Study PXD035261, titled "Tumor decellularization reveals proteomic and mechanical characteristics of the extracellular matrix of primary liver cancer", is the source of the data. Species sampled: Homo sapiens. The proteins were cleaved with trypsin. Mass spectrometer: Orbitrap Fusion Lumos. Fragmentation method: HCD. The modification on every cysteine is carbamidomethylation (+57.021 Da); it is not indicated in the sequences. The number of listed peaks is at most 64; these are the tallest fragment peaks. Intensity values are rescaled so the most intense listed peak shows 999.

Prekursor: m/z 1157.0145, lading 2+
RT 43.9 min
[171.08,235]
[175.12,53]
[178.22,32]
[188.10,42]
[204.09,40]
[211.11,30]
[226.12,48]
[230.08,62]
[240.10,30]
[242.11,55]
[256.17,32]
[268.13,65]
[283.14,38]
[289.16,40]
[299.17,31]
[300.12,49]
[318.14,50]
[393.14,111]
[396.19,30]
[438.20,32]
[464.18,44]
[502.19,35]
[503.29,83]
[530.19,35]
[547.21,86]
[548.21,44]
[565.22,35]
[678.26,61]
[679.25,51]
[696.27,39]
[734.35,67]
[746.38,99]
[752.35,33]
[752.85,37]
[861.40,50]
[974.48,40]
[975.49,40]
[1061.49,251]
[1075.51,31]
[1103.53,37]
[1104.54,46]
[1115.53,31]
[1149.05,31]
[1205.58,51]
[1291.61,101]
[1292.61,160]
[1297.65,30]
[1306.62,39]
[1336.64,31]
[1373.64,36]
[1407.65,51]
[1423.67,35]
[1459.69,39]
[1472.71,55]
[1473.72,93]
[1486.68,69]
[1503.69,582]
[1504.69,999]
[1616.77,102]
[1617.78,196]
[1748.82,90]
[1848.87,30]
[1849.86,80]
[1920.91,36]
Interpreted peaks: no assignments
Proposed peptide: not identified